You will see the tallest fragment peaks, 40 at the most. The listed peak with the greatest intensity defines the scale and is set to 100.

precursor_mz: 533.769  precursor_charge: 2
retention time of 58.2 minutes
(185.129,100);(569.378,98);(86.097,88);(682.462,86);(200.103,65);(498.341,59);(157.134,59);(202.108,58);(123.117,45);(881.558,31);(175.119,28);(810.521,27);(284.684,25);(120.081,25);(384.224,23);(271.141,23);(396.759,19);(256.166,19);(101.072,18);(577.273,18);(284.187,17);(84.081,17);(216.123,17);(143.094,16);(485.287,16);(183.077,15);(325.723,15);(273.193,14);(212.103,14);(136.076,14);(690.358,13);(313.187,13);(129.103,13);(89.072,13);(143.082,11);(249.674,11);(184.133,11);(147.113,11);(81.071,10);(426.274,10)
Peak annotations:
ion	m/z
immonium L/I	86.097
y1	175.119
immonium F	120.081
y4	577.273
b3-H2O	212.103
y5	690.358
Best hit: GTAFLWSER
Probability correct: 90%
Modified residues: none | Chemical formula: C49H71N13O14 | Theoretical neutral mass: 1065.5243 Da | Matched intensity: 16% | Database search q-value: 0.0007 | Species: Ectocarpus siliculosus | Precursor neutral mass: 1065.523 Da
Apparently also in the isolation window: LAAQIAPIIR, 2+, precursor 533.34. Ions: b2 185.129, b3 256.166, b4 384.224, y4 498.341, y5 569.378, y6 682.462, y7 810.521, y8 881.558

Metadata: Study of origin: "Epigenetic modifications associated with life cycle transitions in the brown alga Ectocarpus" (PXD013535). The material is from Ectocarpus siliculosus. Sample details: strain: Ec32; material: histones from isolated nuclei; extract: acid-extracted histones, SDS-PAGE gel band, protease digest. Proteins were subjected to digestion with trypsin. Fragmentation by HCD; spectra measured on Q Exactive HF-X.